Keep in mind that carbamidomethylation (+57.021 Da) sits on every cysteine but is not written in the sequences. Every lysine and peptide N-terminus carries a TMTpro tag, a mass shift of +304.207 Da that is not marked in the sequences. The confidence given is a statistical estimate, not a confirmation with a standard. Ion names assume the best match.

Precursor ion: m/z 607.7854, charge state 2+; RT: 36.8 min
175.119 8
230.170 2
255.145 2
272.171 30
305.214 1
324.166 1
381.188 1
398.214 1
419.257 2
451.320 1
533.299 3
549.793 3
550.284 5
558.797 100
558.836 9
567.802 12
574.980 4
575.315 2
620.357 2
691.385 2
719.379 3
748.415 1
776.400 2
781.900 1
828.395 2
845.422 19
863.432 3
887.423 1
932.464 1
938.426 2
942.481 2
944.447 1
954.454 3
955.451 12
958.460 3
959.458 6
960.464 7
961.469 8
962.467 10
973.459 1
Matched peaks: y1 +R = 175.119; y2 +P = 272.171; b1 +N = 419.257; b2 +N = 533.299; b3 +W = 719.379; b4 +G = 776.400; y2-NH3 = 255.145; y4-H3PO4 = 398.214; b5-H3PO4 = 845.422; b6-H3PO4 = 942.481; a3 = 691.385; p-H3PO4^2 = 558.797; cleaved tag = 305.214
Likeliest peptide: NNWGS(+79.97)PR
Match probability: 0.99
Mods: phosphorylation on S5
Molecular formula: C43[13C]7H77N14[15N]2O17P
Share of listed intensity explained: 63%
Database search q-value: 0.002
Protein match: Integrin alpha-7 (ITGA7, Q13683)
Location: 1146-1152

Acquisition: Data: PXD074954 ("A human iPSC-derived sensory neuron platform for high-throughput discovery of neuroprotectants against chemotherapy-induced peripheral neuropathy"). The sample was sourced from Homo sapiens. Sample conditions: run type: fraction series; extract: Fe-NTA phosphopeptide enrichment; fraction: 4. Protease: trypsin. The instrument was Orbitrap Ascend, and the fragmentation method was HCD.